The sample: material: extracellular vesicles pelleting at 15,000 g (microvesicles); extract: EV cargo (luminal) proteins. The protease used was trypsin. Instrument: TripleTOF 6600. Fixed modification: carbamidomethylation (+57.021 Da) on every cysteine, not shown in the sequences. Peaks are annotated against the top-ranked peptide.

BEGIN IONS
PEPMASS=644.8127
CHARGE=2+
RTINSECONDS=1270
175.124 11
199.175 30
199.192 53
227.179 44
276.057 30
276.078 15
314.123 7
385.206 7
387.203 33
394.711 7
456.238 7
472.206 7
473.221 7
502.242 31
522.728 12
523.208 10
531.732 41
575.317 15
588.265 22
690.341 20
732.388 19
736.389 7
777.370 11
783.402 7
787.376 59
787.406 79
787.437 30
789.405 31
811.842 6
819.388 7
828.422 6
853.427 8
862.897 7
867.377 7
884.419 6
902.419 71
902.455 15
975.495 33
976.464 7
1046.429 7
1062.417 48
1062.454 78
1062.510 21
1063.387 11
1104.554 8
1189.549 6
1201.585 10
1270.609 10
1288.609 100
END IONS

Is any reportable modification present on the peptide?
No, nothing to report.

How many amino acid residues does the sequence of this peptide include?
Residues: 11.

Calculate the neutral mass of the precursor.
Applying (m/z − 1.00728) × 2 yields 1287.611 Da.

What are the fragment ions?
| m/z | ion |
|---|---|
| 575.317 | y5 |
| 690.341 | y6 |
| 787.406 | y7 |
| 902.419 | y8 |
| 1062.454 | y9 |
| 531.732 | y9++ |
| 588.265 | y10++ |
| 227.179 | b2 |
| 387.203 | b3 |
| 502.242 | b4 |
| 884.419 | y8-H2O |
| 522.728 | y9-H2O++ |
| 523.208 | y9-NH3++ |

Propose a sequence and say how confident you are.
LLCDPDGTELR
Assignment confidence: 0.99
Alternatives: none close

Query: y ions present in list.
y5, y6, y7, y8, y9 and y10.

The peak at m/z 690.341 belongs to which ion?
The peak at m/z 690.341 is assigned to y6, which represents the last 6 residues (DGTELR), charge 1+.